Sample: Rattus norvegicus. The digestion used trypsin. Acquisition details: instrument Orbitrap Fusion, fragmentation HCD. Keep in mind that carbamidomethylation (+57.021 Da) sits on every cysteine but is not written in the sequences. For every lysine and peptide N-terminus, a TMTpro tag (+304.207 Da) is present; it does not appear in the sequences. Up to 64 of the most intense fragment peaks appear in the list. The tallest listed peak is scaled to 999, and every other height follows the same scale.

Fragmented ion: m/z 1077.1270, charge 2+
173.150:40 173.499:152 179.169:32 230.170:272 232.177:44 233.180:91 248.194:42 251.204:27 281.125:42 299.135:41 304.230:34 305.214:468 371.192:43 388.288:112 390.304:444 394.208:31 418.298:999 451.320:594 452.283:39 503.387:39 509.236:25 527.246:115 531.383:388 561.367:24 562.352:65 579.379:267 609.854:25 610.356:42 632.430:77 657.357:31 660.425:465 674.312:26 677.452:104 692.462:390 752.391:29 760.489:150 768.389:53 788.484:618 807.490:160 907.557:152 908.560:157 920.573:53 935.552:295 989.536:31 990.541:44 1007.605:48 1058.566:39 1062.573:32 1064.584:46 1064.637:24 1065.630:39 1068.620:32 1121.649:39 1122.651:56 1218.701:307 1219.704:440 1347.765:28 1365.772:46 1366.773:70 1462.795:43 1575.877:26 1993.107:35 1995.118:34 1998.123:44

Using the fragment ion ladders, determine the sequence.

For precursor m/z 1077.1270 and charge 2+: neutral mass 2152.239 Da.

For the y series, read from the C-terminus and start from water plus a proton (19.018):
y1 451.320: +432.302 = K(+304.21)
y2 579.379: +128.059 = Q
y3 692.462: +113.083 = L/I
y4 807.490: +115.028 = D
y5 920.573: +113.083 = L/I
y6 1007.605: +87.032 = S
y7 1064.637: +57.032 = G
y8 1121.649: +57.012 = G
y9 1218.701: +97.052 = P
y10 1365.772: +147.071 = F
From the final y ion to the whole peptide (MH+): 787.47 = a gap, not read here

b fragments, read from the N-terminus, starting with one proton (1.007):
b1 418.298: +417.291 = L/I with the terminal +304.21
b2 531.383: +113.085 = L/I
b3 660.425: +129.042 = E
b4 788.484: +128.059 = Q
b5 935.552: +147.068 = F

The assignment is ILEQFPGGSIDLQK, and calculation gives its mass as 2152.239 Da. The masses do not tell L from I, so that choice is not read from the ladders.

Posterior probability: 99%
Peak assignments: 299.135 [int(PGGS)], 305.214 [intact tag], 371.192 [int(LEQ)], 390.304 [a1], 418.298 [b1], 451.320 [y1], 503.387 [a2], 527.246 [int(PGGSID)], 531.383 [b2], 561.367 [y2-18], 562.352 [y2-17], 579.379 [y2], 609.854 [y9^2+], 632.430 [a3], 660.425 [b3], 692.462 [y3], 760.489 [a4], 788.484 [b4], 807.490 [y4], 907.557 [a5], 908.560 [a5 isotope], 920.573 [y5], 935.552 [b5], 1007.605 [y6], 1064.637 [y7], 1068.620 [prec-17^2+], 1121.649 [y8], 1218.701 [y9], 1219.704 [y9 isotope], 1347.765 [y10-18], 1365.772 [y10], 1366.773 [y10 isotope]